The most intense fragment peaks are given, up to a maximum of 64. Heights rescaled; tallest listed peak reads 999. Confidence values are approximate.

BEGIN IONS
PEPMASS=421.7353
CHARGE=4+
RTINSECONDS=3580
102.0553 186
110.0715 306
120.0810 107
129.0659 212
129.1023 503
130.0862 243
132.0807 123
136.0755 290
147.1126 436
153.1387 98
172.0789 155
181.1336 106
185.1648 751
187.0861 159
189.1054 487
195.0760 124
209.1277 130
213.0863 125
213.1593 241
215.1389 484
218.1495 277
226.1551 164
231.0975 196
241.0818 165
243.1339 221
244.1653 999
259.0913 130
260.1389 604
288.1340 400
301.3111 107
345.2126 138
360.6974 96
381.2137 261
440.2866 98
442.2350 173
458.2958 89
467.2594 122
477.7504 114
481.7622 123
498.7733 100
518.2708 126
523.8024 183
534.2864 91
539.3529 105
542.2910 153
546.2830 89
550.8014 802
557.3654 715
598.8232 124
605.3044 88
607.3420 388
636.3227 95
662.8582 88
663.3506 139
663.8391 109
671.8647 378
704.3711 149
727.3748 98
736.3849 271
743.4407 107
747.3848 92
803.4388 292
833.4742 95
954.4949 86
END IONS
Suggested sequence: VLEELGQRLQHYAK (99%)
Formula: C75H122N22O22 | Precursor error: +1.0 ppm | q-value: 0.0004 | Source protein: Heat shock protein 105 kDa (Hsph1, Q61699) | Protein's organism: Mus musculus | Precursor neutral mass: 1682.912 Da | Residues the ladder does not order: V1-L2, G6-Q10
Fragment ions: 102.06: imm. E, 110.07: imm. H, 129.10: y1-H2O, 130.09: y1-NH3, 136.08: imm. Y, 147.11: y1, 185.16: a2, 213.16: b2, 218.15: y2, 381.21: y3, 518.27: y4, 542.29: y9-NH3 2+, 550.80: y9 2+, 598.82: y10-NH3 2+, 607.34: y10 2+, 662.86: y11-H2O 2+, 663.35: y11-NH3 2+, 671.86: y11 2+, 727.37: y12-H2O 2+, 736.38: y12 2+

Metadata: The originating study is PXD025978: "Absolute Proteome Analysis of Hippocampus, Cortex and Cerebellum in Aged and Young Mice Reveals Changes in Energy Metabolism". The sample originates from Mus musculus. The sample was digested using trypsin. Instrument and fragmentation method: Q Exactive HF, HCD.